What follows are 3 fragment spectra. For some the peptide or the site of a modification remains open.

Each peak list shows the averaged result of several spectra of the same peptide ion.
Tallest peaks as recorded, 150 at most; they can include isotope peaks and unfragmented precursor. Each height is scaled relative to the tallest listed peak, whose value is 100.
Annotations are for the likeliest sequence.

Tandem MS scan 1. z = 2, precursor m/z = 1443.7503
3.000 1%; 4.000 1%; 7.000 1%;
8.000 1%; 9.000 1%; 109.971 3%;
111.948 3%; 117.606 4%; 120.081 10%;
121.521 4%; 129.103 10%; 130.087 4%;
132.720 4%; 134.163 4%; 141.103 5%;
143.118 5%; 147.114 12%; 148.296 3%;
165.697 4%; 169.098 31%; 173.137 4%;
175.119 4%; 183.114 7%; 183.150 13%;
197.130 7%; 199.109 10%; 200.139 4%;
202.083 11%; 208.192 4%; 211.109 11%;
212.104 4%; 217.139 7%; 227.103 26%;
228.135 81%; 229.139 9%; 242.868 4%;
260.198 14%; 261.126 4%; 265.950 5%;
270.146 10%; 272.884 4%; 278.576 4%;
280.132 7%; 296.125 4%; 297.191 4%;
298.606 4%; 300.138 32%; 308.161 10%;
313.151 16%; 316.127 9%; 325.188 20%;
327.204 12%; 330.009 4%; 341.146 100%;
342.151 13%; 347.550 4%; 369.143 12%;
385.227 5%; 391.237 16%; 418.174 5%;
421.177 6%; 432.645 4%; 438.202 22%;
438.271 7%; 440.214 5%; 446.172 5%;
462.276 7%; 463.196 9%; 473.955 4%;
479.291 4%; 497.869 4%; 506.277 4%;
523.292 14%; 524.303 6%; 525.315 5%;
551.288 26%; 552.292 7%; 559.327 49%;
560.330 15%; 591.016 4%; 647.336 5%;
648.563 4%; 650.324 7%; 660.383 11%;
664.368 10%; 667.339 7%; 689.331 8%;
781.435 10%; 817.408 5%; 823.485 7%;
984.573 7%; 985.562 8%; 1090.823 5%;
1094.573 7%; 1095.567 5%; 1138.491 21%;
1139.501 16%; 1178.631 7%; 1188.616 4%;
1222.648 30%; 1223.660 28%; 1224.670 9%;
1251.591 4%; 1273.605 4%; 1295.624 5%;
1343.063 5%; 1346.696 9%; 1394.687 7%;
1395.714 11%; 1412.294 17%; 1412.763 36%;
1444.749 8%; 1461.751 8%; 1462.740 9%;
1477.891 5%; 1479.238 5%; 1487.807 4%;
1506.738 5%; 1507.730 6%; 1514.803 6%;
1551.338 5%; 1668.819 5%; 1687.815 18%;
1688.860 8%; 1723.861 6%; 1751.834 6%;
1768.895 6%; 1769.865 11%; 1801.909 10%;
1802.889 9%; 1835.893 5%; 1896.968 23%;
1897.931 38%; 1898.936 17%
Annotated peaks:
- y1 +K, 147.114
- y2 +L, 260.198
- y3 +M, 391.237
- y4 +A, 462.276
- y5 +P, 559.327
- y6 +T, 660.383
- b2 +LN, 228.135
- b3 +V, 327.204
- b6 +PE[Cation:Na]N, 689.331
- b13, 1514.803
- y1-H2O, 129.103
- y1-NH3, 130.087
- b2-NH3, 211.109
- b15-H2O, 1668.819
- b18-NH3, 1896.968
- a2, 200.139
- int. TPA, 270.146
- int. PAM, 300.138
- int. NPI, 325.188
- int. NPII, 438.271
- b2 13C, 229.139
- y5 13C, 560.330
Interpretation: LNVPENPIIPYIEGDGIGVDVTPAMLK plus a sodium ion in place of a proton (+21.982 Da), site not determined (0.90)
Taxon: Escherichia coli

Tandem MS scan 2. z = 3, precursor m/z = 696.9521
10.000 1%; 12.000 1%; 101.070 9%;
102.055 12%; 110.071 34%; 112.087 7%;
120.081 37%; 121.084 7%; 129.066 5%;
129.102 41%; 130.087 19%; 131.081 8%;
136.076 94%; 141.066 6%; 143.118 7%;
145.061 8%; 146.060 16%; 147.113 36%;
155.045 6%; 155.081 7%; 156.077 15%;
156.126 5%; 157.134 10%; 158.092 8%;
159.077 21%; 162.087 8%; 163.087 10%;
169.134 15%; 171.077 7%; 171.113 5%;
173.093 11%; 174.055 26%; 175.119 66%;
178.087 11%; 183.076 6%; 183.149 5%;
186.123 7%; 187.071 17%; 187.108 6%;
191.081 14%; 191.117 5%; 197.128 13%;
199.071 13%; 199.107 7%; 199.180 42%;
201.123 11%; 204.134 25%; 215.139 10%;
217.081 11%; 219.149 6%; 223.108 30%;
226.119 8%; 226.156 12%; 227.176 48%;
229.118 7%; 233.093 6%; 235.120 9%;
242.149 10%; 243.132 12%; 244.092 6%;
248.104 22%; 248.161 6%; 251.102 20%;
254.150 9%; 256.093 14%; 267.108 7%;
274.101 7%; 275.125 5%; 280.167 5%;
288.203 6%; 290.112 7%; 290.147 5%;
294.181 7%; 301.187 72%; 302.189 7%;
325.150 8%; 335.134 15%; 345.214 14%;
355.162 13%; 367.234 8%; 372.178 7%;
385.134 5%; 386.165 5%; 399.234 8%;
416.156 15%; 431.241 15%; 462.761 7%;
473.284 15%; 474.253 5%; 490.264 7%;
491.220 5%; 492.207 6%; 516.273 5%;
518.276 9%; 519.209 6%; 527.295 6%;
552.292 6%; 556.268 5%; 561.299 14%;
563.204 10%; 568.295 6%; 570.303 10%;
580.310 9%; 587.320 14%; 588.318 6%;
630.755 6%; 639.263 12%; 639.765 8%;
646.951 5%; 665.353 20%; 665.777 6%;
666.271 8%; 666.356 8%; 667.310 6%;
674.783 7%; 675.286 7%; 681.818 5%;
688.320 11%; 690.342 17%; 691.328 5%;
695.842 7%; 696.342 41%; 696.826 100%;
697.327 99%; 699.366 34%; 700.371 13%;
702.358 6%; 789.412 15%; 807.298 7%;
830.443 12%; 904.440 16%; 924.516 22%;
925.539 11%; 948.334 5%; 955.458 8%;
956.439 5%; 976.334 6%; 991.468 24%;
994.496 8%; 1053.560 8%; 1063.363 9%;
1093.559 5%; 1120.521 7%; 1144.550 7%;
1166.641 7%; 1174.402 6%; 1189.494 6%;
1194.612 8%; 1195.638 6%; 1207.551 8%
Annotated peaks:
- y1 +K, 147.113
- y2 +G, 204.134
- y3 +P, 301.187
- y5^2+ +YD, 290.147
- y10, 1189.494
- b2 +YS, 251.102
- y1-H2O, 129.102
- y1-NH3, 130.087
- y2-H2O, 186.123
- y2-NH3, 187.108
- b2-H2O, 233.093
- b3-H2O, 290.112
- a2, 223.108
- int. SGW[Trp->Kynurenin], 335.134
- int. HYD, 416.156
- immonium E, 102.055
- immonium H, 110.071
- immonium Y, 136.076
- y3 13C, 302.189
Interpretation: YSGW[Trp->Kynurenin]VESSDNDEHYDPGK (0.60); alternatively something else (0.40)

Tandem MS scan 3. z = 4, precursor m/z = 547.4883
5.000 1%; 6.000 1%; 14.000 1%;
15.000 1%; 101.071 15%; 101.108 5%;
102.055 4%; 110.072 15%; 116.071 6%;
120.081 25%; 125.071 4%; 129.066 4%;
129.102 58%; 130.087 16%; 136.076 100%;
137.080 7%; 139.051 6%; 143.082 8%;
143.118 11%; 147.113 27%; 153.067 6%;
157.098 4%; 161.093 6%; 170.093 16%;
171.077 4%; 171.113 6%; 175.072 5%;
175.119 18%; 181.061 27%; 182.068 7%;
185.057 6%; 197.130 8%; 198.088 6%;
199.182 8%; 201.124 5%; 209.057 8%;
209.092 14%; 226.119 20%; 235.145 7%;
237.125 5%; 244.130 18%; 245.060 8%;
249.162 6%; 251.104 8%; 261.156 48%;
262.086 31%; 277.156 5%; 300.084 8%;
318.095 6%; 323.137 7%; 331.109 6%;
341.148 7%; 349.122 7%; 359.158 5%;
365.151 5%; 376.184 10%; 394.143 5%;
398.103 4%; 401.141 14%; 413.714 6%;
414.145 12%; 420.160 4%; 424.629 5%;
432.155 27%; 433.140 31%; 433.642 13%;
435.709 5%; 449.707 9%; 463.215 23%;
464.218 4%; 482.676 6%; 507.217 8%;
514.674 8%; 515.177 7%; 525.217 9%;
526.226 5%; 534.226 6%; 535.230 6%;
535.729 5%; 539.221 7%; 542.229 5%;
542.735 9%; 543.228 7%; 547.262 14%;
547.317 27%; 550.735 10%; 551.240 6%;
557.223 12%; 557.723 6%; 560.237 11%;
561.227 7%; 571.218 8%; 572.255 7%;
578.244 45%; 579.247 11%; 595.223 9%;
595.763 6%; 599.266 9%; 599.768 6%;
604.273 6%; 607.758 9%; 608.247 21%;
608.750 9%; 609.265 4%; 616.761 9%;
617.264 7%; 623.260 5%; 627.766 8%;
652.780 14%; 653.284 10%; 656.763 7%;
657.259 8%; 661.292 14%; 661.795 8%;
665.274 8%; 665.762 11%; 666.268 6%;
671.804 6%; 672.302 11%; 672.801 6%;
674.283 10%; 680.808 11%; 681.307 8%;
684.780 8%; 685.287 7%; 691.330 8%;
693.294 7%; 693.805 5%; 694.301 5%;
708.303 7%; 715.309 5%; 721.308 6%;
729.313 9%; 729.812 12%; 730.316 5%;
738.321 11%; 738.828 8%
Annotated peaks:
- y1 +K, 147.113
- y2 +N, 261.156
- y3 +D, 376.184
- y4 +S, 463.215
- y5 +D, 578.244
- y6 +I, 691.330
- y12^2+, 738.321
- b2 +NM[Oxidation], 262.086
- b3 +S, 349.122
- y1-H2O, 129.102
- y1-NH3, 130.087
- y2-NH3, 244.130
- y3-NH3, 359.158
- y5-H2O, 560.237
- y12-NH3^2+, 729.812
- b2-CH4SO, 198.088
- b2-NH3, 245.060
- b3-H2O, 331.109
- b4-H2O, 432.155
- b4-NH3, 433.140
- b5-H2O, 595.223
- p-NH3^4+, 543.228
- int. YI-CO, 249.162
- int. YI, 277.156
- int. DSD-H2O, 300.084
- int. DSD, 318.095
- immonium Q, 101.071
- immonium K, 101.108
- immonium Y, 136.076
- immonium Y 13C, 137.080
- y4 13C, 464.218
- y5 13C, 579.247
- y12-NH3^2+ 13C, 730.316
- y12^2+ 13C, 738.828
Interpretation: NM[Oxidation]STYVDYIINQIDSDNK with a potassium ion in place of a proton (+37.956 Da) (unlocalised) (0.99)
Taxon: Escherichia coli

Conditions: Origin (species): Escherichia coli. The fragmentation method was HCD.